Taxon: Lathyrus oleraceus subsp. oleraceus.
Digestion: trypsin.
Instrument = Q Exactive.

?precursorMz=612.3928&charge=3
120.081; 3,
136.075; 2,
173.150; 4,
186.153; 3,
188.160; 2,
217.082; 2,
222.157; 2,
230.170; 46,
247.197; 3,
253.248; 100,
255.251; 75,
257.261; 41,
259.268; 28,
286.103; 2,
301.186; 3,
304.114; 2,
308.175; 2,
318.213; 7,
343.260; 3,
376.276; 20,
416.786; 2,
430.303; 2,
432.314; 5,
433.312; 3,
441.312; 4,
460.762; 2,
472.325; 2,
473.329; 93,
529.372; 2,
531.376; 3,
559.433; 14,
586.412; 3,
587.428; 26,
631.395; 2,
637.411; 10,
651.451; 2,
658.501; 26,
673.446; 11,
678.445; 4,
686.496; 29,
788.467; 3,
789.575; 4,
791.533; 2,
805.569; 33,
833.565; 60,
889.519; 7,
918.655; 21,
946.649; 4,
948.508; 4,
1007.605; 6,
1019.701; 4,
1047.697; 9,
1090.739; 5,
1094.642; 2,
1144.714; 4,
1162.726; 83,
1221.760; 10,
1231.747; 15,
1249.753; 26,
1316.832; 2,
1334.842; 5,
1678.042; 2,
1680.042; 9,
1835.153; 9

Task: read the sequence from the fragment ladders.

The neutral mass is 1834.157 Da for the 3+ precursor at m/z 612.3928.

y ladder, read from the C-terminal end, beginning with water plus a proton (19.018):
y1 376.276: +357.258 = K(+229.16)
y2 473.329: +97.053 = P
y3 586.412: +113.083 = L/I
y4 673.446: +87.034 = S
y5 788.467: +115.021 = D
y6 889.519: +101.052 = T
From the final y ion to the full peptide (MH+): 945.64 = a gap, not read here

The b-ion series, read from the N-terminus, with a start of 1.007 (one proton):
b1 587.428: +586.421 = K(+229.16) with the terminal +229.16
b2 686.496: +99.068 = V
b3 833.565: +147.069 = F
b4 946.649: +113.084 = L/I
b5 1047.697: +101.048 = T
b6 1162.726: +115.029 = D
b7 1249.753: +87.027 = S
Beyond the last b ion, up to the whole peptide (MH+, less water): 567.40 = a gap, not read here

For the matched peptide, (tmt)-K(tmt)VFITDSLPK(tmt), the calculated mass is 1834.154 Da. Note that the steps do not separate L from I.

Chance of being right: 99%
Annotation: {"immonium F": 120.081, "internal TD": 217.082, "whole tag": 230.170, "internal TDS-H2O": 286.103, "internal TDS": 304.114, "y_1+": 376.276, "y_2+": 473.329, "a_1+": 559.433, "y_3+": 586.412, "b_1+": 587.428, "a_2+": 658.501, "y_4+": 673.446, "b_2+": 686.496, "y_5+": 788.467, "a_3+": 805.569, "b_3+": 833.565, "y_6+": 889.519, "a_4+": 918.655, "b_4+": 946.649, "a_5+": 1019.701, "b_5+": 1047.697, "b_6-H2O+": 1144.714, "b_6+": 1162.726, "a_7+": 1221.760, "b_7-H2O+": 1231.747, "b_7+": 1249.753, "precursor+": 1835.153}